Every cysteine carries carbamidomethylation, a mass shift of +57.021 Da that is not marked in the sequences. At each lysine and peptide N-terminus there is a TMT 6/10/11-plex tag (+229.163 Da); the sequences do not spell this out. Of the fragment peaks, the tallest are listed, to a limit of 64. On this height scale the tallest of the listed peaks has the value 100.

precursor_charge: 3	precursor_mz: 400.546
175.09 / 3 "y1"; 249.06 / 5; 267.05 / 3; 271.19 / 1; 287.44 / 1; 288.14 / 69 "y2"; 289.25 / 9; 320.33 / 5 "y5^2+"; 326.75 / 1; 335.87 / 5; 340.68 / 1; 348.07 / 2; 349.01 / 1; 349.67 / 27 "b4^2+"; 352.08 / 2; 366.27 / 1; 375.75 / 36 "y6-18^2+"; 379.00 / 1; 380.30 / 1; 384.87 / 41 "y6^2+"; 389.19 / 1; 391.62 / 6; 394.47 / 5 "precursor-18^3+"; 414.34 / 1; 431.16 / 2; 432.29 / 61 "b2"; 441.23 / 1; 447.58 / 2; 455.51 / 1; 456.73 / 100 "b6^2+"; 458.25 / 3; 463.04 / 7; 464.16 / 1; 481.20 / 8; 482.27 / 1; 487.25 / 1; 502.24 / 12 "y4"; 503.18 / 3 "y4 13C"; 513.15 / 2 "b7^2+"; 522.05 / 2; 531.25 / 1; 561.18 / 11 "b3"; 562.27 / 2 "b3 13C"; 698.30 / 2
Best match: SDEHVDIR [95%]
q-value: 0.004; From protein: Bridge-like lipid transfer protein family member 3B (Bltp3b, A2RSJ4); Taxon: Mus musculus; Observed mass: 1198.616 Da

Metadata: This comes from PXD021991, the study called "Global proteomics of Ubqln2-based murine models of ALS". The study covers Homo sapiens and Mus musculus. Sample details: material: hippocampus; tmt channels: Ubqln2 knockout and wild type littermates mixed; method: TMT10-plex SPS-MS3, Orbitrap Fusion; fraction: 4. Digestion of the proteins employed trypsin. For these spectra the fragmentation method was CID. Fragment tolerance: 0.5 m/z.